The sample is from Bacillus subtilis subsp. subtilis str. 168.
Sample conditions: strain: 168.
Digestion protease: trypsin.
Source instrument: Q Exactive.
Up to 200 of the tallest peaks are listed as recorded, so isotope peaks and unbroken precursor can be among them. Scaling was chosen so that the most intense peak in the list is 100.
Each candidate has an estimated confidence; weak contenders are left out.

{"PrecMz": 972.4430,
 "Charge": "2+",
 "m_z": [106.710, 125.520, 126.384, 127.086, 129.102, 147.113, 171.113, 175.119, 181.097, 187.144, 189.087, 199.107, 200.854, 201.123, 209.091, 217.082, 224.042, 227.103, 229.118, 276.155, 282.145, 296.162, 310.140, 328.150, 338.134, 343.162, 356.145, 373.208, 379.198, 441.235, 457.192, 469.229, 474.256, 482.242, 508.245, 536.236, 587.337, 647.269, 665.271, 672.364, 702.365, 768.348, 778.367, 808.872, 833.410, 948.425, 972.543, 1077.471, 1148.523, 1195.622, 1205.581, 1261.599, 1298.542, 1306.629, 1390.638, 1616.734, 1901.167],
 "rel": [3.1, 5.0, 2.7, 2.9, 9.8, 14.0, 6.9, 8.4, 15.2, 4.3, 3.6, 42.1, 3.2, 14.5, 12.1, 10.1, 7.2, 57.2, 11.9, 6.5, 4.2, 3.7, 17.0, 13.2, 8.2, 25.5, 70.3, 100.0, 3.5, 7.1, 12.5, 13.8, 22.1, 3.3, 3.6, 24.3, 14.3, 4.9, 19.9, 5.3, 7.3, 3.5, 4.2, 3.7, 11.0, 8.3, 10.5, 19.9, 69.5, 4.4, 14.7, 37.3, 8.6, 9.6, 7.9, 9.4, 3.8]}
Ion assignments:
y_1 +K: 147.113
y_2 +E: 276.155
y_3 +P: 373.208
y_4 +T: 474.256
y_5 +L: 587.337
y_6 +D: 702.365
y_7 +M: 833.410
y_8 +D: 948.425
y_9 +E: 1077.471
y_10 +A: 1148.523
y_11 +I: 1261.599
y_12 +E: 1390.638
y_14 +PE: 1616.734
y_14++: 808.872
b_2 +EP: 227.103
b_3 +T: 328.150
y_1-H2O: 129.102
b_2-H2O: 209.091
b_3-H2O: 310.140
b_5-H2O: 536.236
b_6-H2O: 665.271
b_7-H2O: 778.367
a_2: 199.107
int DL-CO: 201.123
int DL: 229.118
int PTP: 296.162
int PEE-H2O: 338.134
int PEE: 356.145
int LTPE: 441.235
int TPEE: 457.192
int PEEI: 469.229
What it could be: {"EPTPEEIAEDMDLTPEK": "99%"}
Calculated monoisotopic mass: 1942.8718 Da
Error: -0.2 ppm
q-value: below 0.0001
Organism: Bacillus subtilis
Precursor neutral mass: 1942.871 Da
Residues whose order the peaks leave open: E1-P2, P4-E5